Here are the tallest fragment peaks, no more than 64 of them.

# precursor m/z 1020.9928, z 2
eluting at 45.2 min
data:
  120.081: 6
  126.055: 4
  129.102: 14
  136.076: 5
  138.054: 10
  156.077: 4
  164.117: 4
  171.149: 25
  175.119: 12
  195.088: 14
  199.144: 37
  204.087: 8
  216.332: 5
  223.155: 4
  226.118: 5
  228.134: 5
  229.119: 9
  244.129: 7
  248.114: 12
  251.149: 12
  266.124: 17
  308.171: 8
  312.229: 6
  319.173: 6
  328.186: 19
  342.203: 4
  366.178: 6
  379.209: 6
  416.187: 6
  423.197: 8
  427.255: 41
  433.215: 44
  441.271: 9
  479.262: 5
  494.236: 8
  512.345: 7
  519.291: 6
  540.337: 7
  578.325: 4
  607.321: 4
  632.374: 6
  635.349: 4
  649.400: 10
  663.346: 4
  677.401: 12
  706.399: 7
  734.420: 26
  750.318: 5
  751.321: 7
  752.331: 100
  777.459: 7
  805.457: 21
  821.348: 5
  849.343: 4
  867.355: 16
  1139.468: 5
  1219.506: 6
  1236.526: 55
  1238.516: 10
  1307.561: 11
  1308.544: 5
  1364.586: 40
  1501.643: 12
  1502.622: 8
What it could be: {"VVIDLHGAPGSQN(deam)GFDNSGR": "99%"}
Modified residues: deamidation on N13 | Elemental formula: C86H133N27O31 | Calculated monoisotopic mass: 2039.9661 Da | Neutral mass: 2039.971 Da | Order taken from the database: G10-Q12, G14-D16, S18-G19
Peak annotations: 120.081: immonium F, 171.149: a2, 175.119: y1, 195.088: internal-HG, 199.144: b2, 223.155: internal-LH-CO, 226.118: internal-GAP, 229.119: internal-ID, 251.149: internal-LH, 266.124: internal-HGA, 308.171: internal-LHG, 312.229: b3, 319.173: y3, 328.186: internal-VID, 342.203: internal-IDL, 366.178: internal-DLH, 379.209: internal-LHGA, 416.187: y4-NH3, 423.197: internal-DLHG, 427.255: b4, 433.215: y4, 441.271: internal-VIDL, 479.262: internal-IDLH, 512.345: a5, 540.337: b5, 649.400: a6, 677.401: b6, 734.420: b7, 751.321: y15++, 752.331: y7, 777.459: a8, 805.457: b8, 849.343: y8-H2O, 867.355: y8, 1139.468: y11, 1219.506: y12-NH3, 1236.526: y12, 1307.561: y13, 1364.586: y14, 1501.643: y15

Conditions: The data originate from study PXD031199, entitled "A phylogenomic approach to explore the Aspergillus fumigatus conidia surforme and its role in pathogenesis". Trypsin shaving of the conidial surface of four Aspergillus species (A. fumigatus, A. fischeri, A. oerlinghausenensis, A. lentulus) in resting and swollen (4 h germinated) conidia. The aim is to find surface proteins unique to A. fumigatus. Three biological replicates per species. Experimental condition: material: conidial surface peptides (trypsin shaving); medium: potato dextrose agar. The digestion used trypsin. Instrument used: Q Exactive HF.